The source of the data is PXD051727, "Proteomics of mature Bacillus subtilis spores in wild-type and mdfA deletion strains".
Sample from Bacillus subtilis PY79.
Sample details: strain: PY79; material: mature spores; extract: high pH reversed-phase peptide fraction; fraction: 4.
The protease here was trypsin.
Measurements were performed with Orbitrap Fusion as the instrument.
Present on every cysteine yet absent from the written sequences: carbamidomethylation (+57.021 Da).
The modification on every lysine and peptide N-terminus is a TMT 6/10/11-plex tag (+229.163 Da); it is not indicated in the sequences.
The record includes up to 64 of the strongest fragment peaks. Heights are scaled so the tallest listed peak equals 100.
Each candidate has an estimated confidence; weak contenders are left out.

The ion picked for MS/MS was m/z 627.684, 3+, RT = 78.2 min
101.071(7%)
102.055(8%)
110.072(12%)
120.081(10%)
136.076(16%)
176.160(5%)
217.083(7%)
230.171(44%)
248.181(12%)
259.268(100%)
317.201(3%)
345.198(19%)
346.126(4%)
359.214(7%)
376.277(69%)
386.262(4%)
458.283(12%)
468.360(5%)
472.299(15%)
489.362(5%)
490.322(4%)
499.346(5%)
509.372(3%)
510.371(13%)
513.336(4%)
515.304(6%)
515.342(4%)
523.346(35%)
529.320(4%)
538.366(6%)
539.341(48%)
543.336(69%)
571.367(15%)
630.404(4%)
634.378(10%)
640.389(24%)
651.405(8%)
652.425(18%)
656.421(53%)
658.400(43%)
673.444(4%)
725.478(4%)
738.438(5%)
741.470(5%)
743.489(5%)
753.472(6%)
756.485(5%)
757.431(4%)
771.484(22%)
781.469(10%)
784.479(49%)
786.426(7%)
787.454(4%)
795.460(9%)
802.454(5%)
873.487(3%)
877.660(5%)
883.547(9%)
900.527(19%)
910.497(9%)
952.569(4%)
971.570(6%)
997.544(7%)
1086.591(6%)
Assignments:
376.277: y1 +K
523.346: y2 +F
651.405: y3 +Q
738.438: y4 +S
795.460: y5 +G
345.198: b1 +N(deam)
458.283: b2 +L
571.367: b3 +L
658.400: b4 +S
771.484: b5 +I
900.527: b6 +E
971.570: b7 +A
1086.591: b8 +D
634.378: y3-17
640.389: b4-18
753.472: b5-18
317.201: a1
630.404: a4
743.489: a5
101.071: Imm-Q
102.055: Imm-E
120.081: Imm-F
230.171: tag ion
Ranking:
#1 N(deam)LLSIEADGSQFK | 99%
PTMs: deamidation on N1 | Elemental formula: C78[13C]8H139N17[15N]2O27 | Calculated mass: 1880.0297 Da | Share of listed intensity explained: 41% | Cleavages seen: 12 of 12 | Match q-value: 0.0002 | From protein: Uncharacterized acyl--CoA ligase YtcI (ytcI, C0SPB0) | Taxon: Bacillus subtilis | Observed mass: 1880.030 Da | Order not fixed by the main ion series: none